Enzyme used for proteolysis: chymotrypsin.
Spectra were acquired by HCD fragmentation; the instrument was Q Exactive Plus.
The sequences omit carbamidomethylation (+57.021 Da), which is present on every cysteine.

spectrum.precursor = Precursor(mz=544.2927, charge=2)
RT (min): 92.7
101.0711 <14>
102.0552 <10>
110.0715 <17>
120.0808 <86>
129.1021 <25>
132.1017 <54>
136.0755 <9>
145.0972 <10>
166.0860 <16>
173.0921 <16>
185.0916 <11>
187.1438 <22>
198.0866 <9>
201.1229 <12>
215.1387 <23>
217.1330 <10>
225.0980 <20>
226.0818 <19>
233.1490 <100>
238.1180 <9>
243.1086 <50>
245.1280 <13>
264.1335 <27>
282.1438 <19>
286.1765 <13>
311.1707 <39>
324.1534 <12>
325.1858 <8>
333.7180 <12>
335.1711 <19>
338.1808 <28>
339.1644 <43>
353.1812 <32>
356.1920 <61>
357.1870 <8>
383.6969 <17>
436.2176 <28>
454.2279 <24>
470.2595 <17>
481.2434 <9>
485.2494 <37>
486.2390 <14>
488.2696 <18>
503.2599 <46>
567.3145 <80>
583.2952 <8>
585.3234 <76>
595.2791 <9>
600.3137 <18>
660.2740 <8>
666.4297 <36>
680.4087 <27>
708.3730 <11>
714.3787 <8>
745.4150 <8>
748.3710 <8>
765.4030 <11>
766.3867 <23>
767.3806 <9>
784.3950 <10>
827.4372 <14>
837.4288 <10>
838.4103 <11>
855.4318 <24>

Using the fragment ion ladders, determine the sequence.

The precursor's neutral mass is 1086.571 Da, given m/z 544.2927 and charge 2+.

Reading from the C-terminal end, the y series starts at water plus a proton (19.018):
y1 132.1017: +113.0839 = L/I
y2 233.1490: +101.0473 = T
y? 488.2696: +255.1206 = a gap that this step does not resolve
y? 585.3234: +97.0538 = P
The whole peptide (MH+) lies 502.25 above the last y ion, matching a gap that this step does not resolve

b series, reading in from the N-terminus, initial value a proton (1.007):
b2 243.1086: +242.1013 = a gap (could be N + Q, in either order)
b3 356.1920: +113.0834 = L/I
b4 503.2599: +147.0679 = F
b5 600.3137: +97.0538 = P
b7 784.3950: +184.0813 = a gap (could be P + S, in either order)
b8 855.4318: +71.0368 = A
Last b -> MH+ - H2O (whole peptide): 214.14 = a gap (could be L/I + T, in either order)

Partial sequence: <242.1013>LFP<184.0813>ATL. L stands for leucine or isoleucine, which have the same mass.

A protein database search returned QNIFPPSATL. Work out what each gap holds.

242.1013: QN, 242.102 by calculation
184.0813: PS, 184.085 by calculation
Peptide mass: 1086.571 Da (calculated).

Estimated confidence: 0.99
Peaks accounted for: a1 = 101.0711, imm(F) = 120.0808, y1 = 132.1017, int(AT-CO) = 145.0972, int(AT) = 173.0921, int(PS) = 185.0916, y2-H2O = 215.1387, int(FP-CO) = 217.1330, b2-H2O = 225.0980, b2-NH3 = 226.0818, y2 = 233.1490, b2 = 243.1086, int(FP) = 245.1280, int(PPS-H2O) = 264.1335, int(PPS) = 282.1438, y3-H2O = 286.1765, b3-H2O = 338.1808, b3-NH3 = 339.1644, int(PPSA) = 353.1812, b3 = 356.1920, int(PPSAT) = 454.2279, y5-H2O = 470.2595, b4-H2O = 485.2494, y5 = 488.2696, b4 = 503.2599, y6-H2O = 567.3145, y6 = 585.3234, b5 = 600.3137, y7-H2O = 714.3787, b7-H2O = 766.3867, b7 = 784.3950, a8 = 827.4372, b8-H2O = 837.4288, b8-NH3 = 838.4103, b8 = 855.4318